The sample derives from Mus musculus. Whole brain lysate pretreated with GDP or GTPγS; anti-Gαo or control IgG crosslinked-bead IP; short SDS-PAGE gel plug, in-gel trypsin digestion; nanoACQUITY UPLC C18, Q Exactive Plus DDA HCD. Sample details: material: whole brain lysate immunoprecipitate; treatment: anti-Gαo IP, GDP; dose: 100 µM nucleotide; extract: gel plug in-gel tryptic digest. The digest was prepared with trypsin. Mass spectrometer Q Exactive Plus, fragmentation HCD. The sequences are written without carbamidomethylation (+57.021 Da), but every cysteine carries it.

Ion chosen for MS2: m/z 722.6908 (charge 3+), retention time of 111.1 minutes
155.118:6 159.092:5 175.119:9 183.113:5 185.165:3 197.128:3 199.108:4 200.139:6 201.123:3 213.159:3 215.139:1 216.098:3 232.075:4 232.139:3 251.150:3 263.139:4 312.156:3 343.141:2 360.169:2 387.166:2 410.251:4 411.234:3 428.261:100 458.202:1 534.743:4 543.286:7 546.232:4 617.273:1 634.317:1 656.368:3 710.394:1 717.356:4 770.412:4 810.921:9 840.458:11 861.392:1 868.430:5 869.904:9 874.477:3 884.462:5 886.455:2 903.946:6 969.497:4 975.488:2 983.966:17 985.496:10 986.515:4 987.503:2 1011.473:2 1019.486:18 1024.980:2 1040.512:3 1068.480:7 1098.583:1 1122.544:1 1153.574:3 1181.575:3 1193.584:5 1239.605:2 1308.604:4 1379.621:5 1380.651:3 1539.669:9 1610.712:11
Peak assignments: nothing assigned
Assignment: none found
Observed mass: 2165.051 Da